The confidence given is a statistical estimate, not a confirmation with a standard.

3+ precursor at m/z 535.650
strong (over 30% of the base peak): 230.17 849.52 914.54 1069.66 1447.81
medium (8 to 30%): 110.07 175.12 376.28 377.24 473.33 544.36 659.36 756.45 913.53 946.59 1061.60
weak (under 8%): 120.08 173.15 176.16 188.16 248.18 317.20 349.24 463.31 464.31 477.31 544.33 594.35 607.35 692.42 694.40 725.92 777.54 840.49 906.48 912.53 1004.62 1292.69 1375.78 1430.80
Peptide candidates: {"[TMT6plex]-SLNDITAK[TMT6plex]ER": 0.90}
PTMs: a TMT 6/10/11-plex tag on the N-terminus and a TMT 6/10/11-plex tag on K8
Calculated mass: 1603.9299 Da
Share of listed intensity explained: 19%
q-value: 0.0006
Protein match: ATP synthase peripheral stalk subunit OSCP, mitochondrial (ATP5PO, P48047)
Protein's organism: Homo sapiens
Matched peaks: {"y1 +R": 175.12, "y6": 946.59, "b1 +[TMT6plex]-S": 317.20, "b3 +LN": 544.33, "b4 +D": 659.36, "whole tag": 230.17}

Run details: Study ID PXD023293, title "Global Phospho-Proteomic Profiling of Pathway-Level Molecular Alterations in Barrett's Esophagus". The specimen is from Homo sapiens. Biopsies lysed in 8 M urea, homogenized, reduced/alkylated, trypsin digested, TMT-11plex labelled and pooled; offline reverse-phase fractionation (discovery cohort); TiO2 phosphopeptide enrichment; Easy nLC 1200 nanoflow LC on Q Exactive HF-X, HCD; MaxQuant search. The sample: material: esophageal biopsy; multiplexed: Barrett's esophagus, paired adjacent normal and non-Barrett's control biopsies. The enzyme used for digestion was trypsin. Data were collected on Q Exactive HF-X. The software merged each recognised isotope cluster into one peak at charge 1.